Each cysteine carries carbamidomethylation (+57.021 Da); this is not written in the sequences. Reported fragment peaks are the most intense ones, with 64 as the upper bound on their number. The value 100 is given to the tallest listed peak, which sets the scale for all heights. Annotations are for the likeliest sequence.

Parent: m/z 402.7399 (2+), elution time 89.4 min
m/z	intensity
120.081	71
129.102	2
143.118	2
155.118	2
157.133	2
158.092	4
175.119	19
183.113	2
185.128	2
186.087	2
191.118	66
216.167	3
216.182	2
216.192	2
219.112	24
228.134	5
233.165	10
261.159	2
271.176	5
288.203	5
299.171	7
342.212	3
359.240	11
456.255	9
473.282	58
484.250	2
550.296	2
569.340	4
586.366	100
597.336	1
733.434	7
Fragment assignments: y1 +R at 175.119, y2 +L at 288.203, y3 +A at 359.240, y4 +N at 473.282, y5 +L at 586.366, y6 +F at 733.434, b2 +AF at 219.112, y1-NH3 at 158.092, y2-NH3 at 271.176, y3-NH3 at 342.212, y4-NH3 at 456.255, y5-NH3 at 569.340, a2 at 191.118, int. AL-CO at 157.133, int. AL at 185.128, int. NA at 186.087, int. LN at 228.134, int. FL-CO at 233.165, int. FL at 261.159, int. LNA at 299.171, immonium F at 120.081
Best candidate: AFLNALR - firm
Molecular formula: C37H61N11O9
Error: -0.2 ppm
Intensity explained: 96%
Bond coverage: 6 of 6
Residues whose order the peaks leave open: none

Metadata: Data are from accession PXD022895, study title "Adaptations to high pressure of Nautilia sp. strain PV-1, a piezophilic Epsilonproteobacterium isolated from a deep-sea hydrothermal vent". Derived from Nautilia sp. PV-1. Sample details: strain: PV-1; material: cells; genome: NZ_CP026530. Protease used: trypsin. Source instrument: Q Exactive HF.